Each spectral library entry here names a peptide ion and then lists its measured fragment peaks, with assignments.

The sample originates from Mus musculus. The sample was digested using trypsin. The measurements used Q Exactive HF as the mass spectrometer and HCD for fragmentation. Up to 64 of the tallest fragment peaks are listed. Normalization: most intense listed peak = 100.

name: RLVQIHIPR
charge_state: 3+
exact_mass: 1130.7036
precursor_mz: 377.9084
mzs: [84.045, 84.081, 86.097, 101.071, 102.055, 110.072, 112.087, 120.081, 129.103, 130.087, 133.043, 136.076, 143.118, 147.113, 157.134, 161.038, 171.113, 173.128, 175.119, 183.149, 185.129, 197.129, 199.181, 212.104, 223.155, 229.101, 231.114, 234.123, 234.146, 235.120, 246.127, 251.150, 255.144, 261.662, 270.193, 272.171, 288.204, 303.215, 303.958, 345.159, 360.238, 369.266, 372.231, 374.236, 385.256, 386.287, 440.245, 469.326, 473.285, 490.767, 497.319, 513.353, 522.315, 526.282, 530.305, 582.408, 586.369, 593.378, 610.405, 627.395, 635.399, 640.393, 643.389, 742.421]
intensities: [17, 15, 100, 15, 7, 69, 6, 10, 20, 8, 9, 6, 9, 13, 25, 5, 5, 5, 48, 6, 14, 6, 17, 9, 6, 11, 13, 8, 11, 5, 24, 8, 8, 19, 5, 45, 5, 8, 6, 8, 13, 18, 8, 11, 37, 9, 19, 8, 9, 6, 38, 7, 40, 15, 34, 24, 14, 5, 27, 8, 7, 7, 5, 12]
ion: ["imm. Q-NH3", null, "imm. L/I", "imm. Q", null, "imm. H", "imm. R-NH3", null, null, null, null, null, null, null, null, null, null, null, "y1", null, null, null, null, null, "internal-IH-CO", null, null, null, null, null, null, "internal-IH", "y2-NH3", "y4^2+", "b2", "y2", null, null, null, null, null, null, "p-NH3^3+", "b6^2+", "y3", null, null, "a4", null, null, "b4", null, "y4", null, null, "a5", null, "b5-NH3", "b5", null, "y5", null, null, null]
Reliability: 0.99

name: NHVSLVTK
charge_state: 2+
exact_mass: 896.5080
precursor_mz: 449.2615
mzs: [70.066, 72.081, 74.060, 84.045, 84.081, 86.097, 101.071, 101.108, 102.055, 110.072, 129.102, 130.086, 136.076, 147.113, 149.117, 155.118, 175.118, 201.087, 203.090, 203.121, 211.565, 214.129, 216.135, 224.114, 224.176, 230.150, 231.123, 234.143, 235.083, 246.180, 247.145, 248.159, 248.186, 252.109, 303.932, 303.965, 319.171, 327.689, 333.169, 351.177, 356.702, 361.021, 392.239, 397.230, 420.215, 430.257, 431.740, 432.229, 432.742, 438.217, 440.748, 441.262, 491.256, 516.258, 528.790, 533.284, 546.288, 547.345, 551.290, 562.293, 583.331, 610.324, 646.412, 712.370]
intensities: [19, 46, 14, 12, 100, 30, 6, 4, 9, 31, 98, 30, 14, 53, 5, 10, 9, 6, 5, 5, 13, 5, 5, 7, 7, 8, 12, 4, 31, 5, 5, 26, 8, 34, 5, 6, 7, 4, 6, 13, 5, 5, 14, 6, 6, 34, 6, 13, 7, 6, 16, 16, 8, 5, 7, 6, 5, 8, 5, 8, 7, 8, 14, 5]
ion: [null, "imm. V", "imm. T", null, "imm. K-NH3", "imm. L/I", null, "imm. K", null, "imm. H", "y1-H2O", "y1-NH3", null, "y1", null, null, null, null, null, null, null, null, null, "a2", null, "y2-H2O", null, null, "b2-NH3", null, null, "y2", null, "b2", null, null, null, null, "b3-H2O", "b3", null, null, "y7^2+", null, null, null, null, null, null, null, "p-NH3^2+", null, null, null, null, "b5-H2O", null, "y5", "b5", null, null, null, "y6", null]
Reliability: 0.99

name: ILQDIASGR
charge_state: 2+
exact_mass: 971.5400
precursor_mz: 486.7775
mzs: [69.070, 70.066, 72.081, 74.061, 84.045, 84.081, 86.091, 86.097, 86.129, 101.071, 102.055, 110.072, 120.081, 129.102, 131.118, 157.134, 171.148, 175.119, 185.128, 185.165, 199.149, 199.159, 199.181, 213.161, 215.115, 216.098, 225.123, 226.082, 227.066, 227.176, 232.140, 242.150, 244.093, 246.127, 246.156, 252.149, 258.145, 267.116, 274.122, 303.933, 303.973, 312.157, 319.172, 340.151, 341.147, 355.231, 357.176, 364.688, 390.209, 411.191, 430.235, 470.260, 503.294, 557.290, 588.303, 601.301, 618.321, 685.344, 701.386, 728.368, 729.355, 746.380, 859.469, 873.421]
intensities: [2, 3, 4, 1, 7, 3, 2, 100, 1, 16, 2, 2, 3, 4, 2, 2, 2, 7, 2, 4, 1, 1, 58, 1, 2, 3, 2, 3, 2, 19, 4, 7, 12, 8, 3, 1, 2, 2, 4, 2, 2, 3, 11, 5, 2, 2, 9, 21, 27, 1, 2, 6, 20, 4, 6, 1, 29, 2, 2, 3, 7, 32, 6, 1]
ion: [null, null, null, null, "imm. Q-NH3", null, null, "imm. L/I", null, "imm. Q", null, null, null, null, null, "internal-IA-CO", null, "y1", "internal-IA", null, null, null, "a2", null, "y2-NH3", "internal-ASG", null, null, null, "b2", "y2", "internal-LQ", "internal-QD", null, null, "y5^2+", null, null, null, null, null, null, "y3", null, null, "b3", "internal-LQD", "y7-H2O^2+", "y4", null, "y8^2+", "b4", "y5", null, null, null, "y6", null, null, "y7-H2O", "y7-NH3", "y7", "y8", null]
Reliability: 0.99